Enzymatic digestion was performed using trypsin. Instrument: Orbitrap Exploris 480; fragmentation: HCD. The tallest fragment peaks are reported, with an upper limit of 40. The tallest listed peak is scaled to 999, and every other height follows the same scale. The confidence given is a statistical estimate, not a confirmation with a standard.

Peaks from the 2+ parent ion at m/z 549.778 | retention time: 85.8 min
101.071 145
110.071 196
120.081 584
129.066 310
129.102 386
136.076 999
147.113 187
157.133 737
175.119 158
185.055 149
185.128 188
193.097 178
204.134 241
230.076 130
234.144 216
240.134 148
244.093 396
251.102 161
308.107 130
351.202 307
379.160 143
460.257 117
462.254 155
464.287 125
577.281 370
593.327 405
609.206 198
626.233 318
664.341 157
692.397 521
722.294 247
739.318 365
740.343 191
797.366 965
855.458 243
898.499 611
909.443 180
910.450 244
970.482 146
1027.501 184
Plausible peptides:
#1 AGDYVELFGK [secure]
PTMs: none
Share of listed intensity explained: 44%
Bonds covered: 9 of 9
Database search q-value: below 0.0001
Neutral mass: 1097.541 Da
Residues the ladder does not order: none
What each peak is: a2 at 101.071, imm. F at 120.081, b2 at 129.066, y1-H2O at 129.102, imm. Y at 136.076, y1 at 147.113, y2 at 204.134, b3 at 244.093, y3 at 351.202, y4 at 464.287, y5 at 593.327, y6 at 692.397, y7 at 855.458, y8 at 970.482, y9 at 1027.501
Likely interfering peptide: DNGMHALIGYDDLSK (3+, m/z 550.26): b2 at 230.076, y2 at 234.144, y4 at 462.254, y5 at 577.281, b6 at 626.233, b7 at 739.318, y6 at 740.343, y7 at 797.366, y8 at 910.450